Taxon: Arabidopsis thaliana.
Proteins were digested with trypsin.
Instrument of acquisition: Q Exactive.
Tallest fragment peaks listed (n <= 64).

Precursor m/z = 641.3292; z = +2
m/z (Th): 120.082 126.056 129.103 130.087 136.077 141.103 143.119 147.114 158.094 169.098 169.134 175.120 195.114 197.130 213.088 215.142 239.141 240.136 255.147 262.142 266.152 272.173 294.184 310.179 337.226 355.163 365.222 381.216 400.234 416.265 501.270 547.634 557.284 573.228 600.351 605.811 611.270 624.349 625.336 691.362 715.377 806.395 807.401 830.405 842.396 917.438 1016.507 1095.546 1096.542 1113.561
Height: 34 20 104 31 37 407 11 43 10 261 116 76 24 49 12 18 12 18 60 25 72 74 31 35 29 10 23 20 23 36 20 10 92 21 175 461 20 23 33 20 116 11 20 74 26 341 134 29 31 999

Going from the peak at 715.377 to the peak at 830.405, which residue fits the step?
The gap equals 115.028 and corresponds to aspartate (D), which has a residue mass of 115.027.

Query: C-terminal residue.
Arginine (R).

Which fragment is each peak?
{"a(2)": 141.103, "y(1)-NH3": 158.094, "b(2)": 169.098, "internal-PV-CO": 169.134, "y(1)": 175.120, "internal-PP": 195.114, "internal-PV": 197.130, "y(2)-NH3": 255.147, "b(3)": 266.152, "y(2)": 272.173, "internal-PPV": 294.184, "a(4)": 337.226, "b(4)": 365.222, "internal-PPVS": 381.216, "y(3)": 400.234, "y(10)(2+)": 557.284, "y(5)": 600.351, "y(11)(2+)": 605.811, "internal-PPVSDD": 611.270, "y(6)": 715.377, "y(7)": 830.405, "y(8)": 917.438, "y(9)": 1016.507, "y(10)-H2O": 1095.546, "y(10)-NH3": 1096.542, "y(10)": 1113.561}

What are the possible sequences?
APPVSDDSLQPR
Posterior probability: 99%
Other candidates: n/a

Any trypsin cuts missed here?
Zero missed sites.

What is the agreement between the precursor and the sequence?
Calc. m/z 641.3253, error +6.1 ppm.

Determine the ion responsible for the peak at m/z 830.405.
The annotation at m/z 830.405 is y(7), which stands for the last 7 residues (DDSLQPR), charge 1+.

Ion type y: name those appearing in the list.
y1, y2, y3, y5, y6, y7, y8, y9, y10 and y11.